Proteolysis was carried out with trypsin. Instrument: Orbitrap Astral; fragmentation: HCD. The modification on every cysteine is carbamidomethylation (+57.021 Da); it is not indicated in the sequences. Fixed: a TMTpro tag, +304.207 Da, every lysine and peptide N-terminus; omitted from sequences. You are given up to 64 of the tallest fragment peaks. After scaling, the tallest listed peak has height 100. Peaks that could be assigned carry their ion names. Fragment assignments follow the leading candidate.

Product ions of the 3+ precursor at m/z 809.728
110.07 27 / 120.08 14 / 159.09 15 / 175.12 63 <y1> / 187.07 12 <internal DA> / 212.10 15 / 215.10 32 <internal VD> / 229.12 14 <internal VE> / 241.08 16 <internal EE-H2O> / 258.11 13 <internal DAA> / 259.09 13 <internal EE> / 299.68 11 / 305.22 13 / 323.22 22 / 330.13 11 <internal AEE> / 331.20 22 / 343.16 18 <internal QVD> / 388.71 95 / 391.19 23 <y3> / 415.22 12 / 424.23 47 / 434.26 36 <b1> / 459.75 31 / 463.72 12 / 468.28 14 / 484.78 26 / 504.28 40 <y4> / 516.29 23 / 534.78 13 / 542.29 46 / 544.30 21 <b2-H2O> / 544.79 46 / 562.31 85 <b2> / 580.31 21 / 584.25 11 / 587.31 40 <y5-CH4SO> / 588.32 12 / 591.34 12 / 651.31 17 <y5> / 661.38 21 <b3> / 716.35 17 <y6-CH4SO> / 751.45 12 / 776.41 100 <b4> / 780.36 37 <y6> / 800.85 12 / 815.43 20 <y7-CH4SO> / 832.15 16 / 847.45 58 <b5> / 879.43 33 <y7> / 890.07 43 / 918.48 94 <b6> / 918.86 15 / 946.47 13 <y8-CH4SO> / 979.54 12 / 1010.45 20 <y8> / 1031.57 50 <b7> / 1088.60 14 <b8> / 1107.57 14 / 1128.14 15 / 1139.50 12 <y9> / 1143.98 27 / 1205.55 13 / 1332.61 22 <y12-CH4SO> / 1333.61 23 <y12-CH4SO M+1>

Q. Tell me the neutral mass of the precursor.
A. With 1.00728 as the proton mass, (m/z − 1.00728) × 3 = 2426.162 Da.

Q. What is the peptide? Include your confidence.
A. EQVDAALGAEEMVEM(+15.99)LTDR
Confidence: firm, 99%

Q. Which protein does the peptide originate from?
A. Dynactin subunit 1 (DCTN1, Q14203), residues 428 to 446.

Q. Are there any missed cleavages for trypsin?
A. None present.

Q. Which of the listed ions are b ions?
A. b1, b2, b3, b4, b5, b6, b7 and b8.

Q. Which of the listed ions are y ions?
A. y1, y3, y4, y5, y6, y7, y8 and y9.